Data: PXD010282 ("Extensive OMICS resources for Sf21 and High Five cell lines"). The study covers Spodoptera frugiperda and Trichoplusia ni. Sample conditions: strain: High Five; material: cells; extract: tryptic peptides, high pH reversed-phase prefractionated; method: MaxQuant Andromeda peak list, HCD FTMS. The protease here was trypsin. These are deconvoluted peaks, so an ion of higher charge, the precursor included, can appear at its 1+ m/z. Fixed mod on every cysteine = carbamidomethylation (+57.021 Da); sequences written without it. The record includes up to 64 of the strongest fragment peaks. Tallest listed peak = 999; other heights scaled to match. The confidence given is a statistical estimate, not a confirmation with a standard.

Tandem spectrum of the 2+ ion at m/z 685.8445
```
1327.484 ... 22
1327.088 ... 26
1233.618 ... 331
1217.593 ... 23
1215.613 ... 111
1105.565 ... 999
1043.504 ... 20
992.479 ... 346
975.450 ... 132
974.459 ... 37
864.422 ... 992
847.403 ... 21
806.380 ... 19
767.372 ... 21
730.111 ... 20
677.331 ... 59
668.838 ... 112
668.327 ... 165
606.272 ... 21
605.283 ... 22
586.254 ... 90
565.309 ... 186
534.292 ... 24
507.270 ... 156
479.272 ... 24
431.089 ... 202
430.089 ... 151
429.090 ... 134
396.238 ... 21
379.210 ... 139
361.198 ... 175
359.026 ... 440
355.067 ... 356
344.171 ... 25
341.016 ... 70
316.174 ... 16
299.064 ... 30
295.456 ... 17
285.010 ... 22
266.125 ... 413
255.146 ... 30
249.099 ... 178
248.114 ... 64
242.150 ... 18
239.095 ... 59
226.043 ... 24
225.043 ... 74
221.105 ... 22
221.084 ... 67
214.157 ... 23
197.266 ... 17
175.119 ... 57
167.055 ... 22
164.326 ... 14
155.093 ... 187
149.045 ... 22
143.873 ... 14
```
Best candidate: HQLQPSDINYR
Match probability: 99%
Modifications: none | Monoisotopic mass: 1369.6739 Da | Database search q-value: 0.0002 | Taxon: Trichoplusia ni | Observed mass: 1369.674 Da | Residues whose order the peaks leave open: S6-D7, I8-Y10
Peak annotations:
- y9, 1105.565
- y7, 864.422
- b2, 266.125
- y8, 992.479
- y10, 1233.618
- y4, 565.309
- b2-NH3, 249.099
- b3-H2O, 361.198
- b4, 507.270
- b3, 379.210
- y8-NH3, 975.450
- y10-H2O, 1215.613
- b2-H2O, 248.114
- prec-NH3 2+, 677.331
- y1, 175.119
- y8-H2O, 974.459
- a4, 479.272
- int QL-CO, 214.157
- y6, 767.372
- y7-NH3, 847.403
- b7, 806.380
- int QL, 242.150